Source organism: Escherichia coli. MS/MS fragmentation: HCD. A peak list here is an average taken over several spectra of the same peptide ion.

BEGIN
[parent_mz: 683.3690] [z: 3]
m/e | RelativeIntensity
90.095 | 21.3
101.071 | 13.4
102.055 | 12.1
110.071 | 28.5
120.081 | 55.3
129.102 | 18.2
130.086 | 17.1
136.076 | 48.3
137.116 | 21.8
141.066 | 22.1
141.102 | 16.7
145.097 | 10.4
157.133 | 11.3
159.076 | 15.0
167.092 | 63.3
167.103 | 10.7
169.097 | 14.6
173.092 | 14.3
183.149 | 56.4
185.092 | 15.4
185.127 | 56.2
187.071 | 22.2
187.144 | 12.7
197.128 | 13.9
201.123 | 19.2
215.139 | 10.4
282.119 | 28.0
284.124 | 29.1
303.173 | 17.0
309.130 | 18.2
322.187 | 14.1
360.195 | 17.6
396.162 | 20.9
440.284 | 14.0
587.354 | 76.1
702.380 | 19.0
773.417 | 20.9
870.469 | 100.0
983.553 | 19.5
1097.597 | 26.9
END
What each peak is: immonium F = 120.08, immonium H = 110.07, b2 = 187.07, a2 = 159.08
Hits: {"ADLPLLSH[Carbamidomethyl]NLPADFAALR[Carbamidomethyl]": "45%", "ADLPLLSHNLPAD[Carbamidomethyl]FAALR[Carbamidomethyl]": "10%", "NALRYSHTKIEVGFAVDK": "10%"}